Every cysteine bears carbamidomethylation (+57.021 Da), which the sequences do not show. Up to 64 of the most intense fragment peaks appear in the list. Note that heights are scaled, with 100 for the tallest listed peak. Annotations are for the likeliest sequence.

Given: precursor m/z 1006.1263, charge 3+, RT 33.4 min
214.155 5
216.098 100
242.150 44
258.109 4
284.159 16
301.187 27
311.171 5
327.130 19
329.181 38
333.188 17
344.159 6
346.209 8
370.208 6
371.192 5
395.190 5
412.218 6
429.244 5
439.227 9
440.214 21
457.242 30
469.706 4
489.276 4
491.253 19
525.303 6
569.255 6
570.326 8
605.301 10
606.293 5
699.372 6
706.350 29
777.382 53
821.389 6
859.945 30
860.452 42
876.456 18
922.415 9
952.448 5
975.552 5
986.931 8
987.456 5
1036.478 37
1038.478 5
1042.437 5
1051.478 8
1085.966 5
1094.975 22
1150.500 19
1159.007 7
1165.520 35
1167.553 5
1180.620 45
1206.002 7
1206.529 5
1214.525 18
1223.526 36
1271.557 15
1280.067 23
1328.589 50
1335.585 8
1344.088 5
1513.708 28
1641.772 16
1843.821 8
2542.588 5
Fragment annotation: -
Peptide: not identified
Precursor neutral mass: 3015.357 Da

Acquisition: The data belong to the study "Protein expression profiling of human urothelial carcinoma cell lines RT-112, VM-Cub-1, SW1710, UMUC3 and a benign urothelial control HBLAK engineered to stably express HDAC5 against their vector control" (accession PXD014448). The analysed material came from Homo sapiens. The study examines how stable lentiviral overexpression of HDAC5 changes the proteome of four urothelial carcinoma cell lines (RT112, VM-Cub-1, SW1710, UM-UC-3), each compared with its vector-only control. A benign immortalized urothelial cell line (HBLAK) with vector only was included as a non-cancerous reference. Cells lysed in urea/thiourea/CHAPS buffer, proteins stacked in acrylamide gel, in-gel trypsin digestion; label-free LC-MS on Ultimate 3000 RSLC with 2 h gradient and Q Exactive Plus, data-dependent top10; MaxQuant LFQ. Sample details: strain: SW1710; material: cultured cells; genotype: HDAC5 overexpression (lentiviral); health: urothelial carcinoma; medium: DMEM GlutaMAX with 10% fetal calf serum. Digestion: trypsin. Spectra were acquired by HCD fragmentation.